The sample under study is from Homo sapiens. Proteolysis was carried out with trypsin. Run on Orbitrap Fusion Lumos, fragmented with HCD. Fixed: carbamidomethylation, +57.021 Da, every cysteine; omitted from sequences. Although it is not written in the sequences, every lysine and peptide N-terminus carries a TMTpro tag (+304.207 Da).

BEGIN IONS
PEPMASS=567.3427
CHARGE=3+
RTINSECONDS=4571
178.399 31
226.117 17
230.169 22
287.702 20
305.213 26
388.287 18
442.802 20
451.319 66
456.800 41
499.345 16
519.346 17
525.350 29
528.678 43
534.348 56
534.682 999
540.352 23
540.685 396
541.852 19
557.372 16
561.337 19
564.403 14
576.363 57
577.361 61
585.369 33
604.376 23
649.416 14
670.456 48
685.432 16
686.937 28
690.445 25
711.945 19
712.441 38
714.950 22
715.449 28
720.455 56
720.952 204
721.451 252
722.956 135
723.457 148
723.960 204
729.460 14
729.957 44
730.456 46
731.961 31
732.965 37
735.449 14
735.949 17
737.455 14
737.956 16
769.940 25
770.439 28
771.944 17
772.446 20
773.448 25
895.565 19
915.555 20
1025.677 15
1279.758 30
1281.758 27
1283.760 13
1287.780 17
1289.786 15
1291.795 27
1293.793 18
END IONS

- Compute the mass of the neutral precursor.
  1699.006 Da, which is the difference m/z − 1.00728 multiplied by 3.

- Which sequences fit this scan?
  LRLPQIGS[Phospho]K
Estimated confidence: almost certain

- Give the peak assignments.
  - parent-98^3, 534.682
- y1, 451.319
- y3-98, 577.361
- b8-98^2, 576.363
- b3-17, 670.456
- b5^2, 456.800
- cleaved tag, 305.213
- y4-98, 690.445
- y6-98, 915.555
- b2^2, 287.702
- b7^2, 541.852
- parent-18^3, 561.337
- b5-17, 895.565
- b2-17, 557.372
- b6, 1025.677